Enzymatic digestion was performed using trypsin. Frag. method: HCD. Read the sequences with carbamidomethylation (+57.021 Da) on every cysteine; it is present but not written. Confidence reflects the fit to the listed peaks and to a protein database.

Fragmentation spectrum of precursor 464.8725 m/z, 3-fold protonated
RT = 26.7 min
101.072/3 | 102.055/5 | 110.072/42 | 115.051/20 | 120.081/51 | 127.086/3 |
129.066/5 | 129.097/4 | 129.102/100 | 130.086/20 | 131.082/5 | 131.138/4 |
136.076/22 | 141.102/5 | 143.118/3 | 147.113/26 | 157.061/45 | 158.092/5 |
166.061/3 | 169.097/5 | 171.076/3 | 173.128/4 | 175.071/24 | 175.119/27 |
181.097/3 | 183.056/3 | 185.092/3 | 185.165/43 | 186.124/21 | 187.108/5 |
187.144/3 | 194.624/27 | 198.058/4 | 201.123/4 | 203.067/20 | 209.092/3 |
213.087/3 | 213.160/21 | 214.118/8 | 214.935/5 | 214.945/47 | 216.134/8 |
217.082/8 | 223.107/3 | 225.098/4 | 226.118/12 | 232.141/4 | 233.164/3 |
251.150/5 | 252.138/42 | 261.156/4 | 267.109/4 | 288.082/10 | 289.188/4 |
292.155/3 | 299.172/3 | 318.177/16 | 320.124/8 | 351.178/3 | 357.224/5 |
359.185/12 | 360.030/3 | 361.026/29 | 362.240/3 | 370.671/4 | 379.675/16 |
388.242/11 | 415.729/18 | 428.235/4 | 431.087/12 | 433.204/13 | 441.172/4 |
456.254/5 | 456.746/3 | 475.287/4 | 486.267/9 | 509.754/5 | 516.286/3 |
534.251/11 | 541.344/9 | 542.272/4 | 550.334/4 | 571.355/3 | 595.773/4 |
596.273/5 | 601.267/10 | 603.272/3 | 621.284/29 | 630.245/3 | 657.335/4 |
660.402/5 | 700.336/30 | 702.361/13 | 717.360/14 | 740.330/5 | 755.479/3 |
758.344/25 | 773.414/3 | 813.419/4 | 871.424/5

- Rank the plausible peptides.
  {"SDGDFLHSTN(+0.98)GNK": "very strong, 99%"}

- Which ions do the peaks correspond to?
  110.07 [immonium H] | 120.08 [immonium F] | 129.10 [y1-H2O+] | 130.09 [y1-NH3+] | 131.08 [y2++] | 147.11 [y1+] | 175.07 [a2+] | 203.07 [b2+] | 261.16 [y2+] | 288.08 [internal DGD] | 318.18 [y3+] | 320.12 [internal GDF] | 370.67 [y7-H2O++] | 379.68 [y7++] | 433.20 [y4+] | 441.17 [internal HSTN(+0.98)] | 509.75 [y9++] | 534.25 [y5+] | 595.77 [y11++] | 596.27 [y11++ isotope] | 603.27 [y6-H2O+] | 621.28 [y6+] | 740.33 [y7-H2O+] | 758.34 [y7+] | 871.42 [y8+]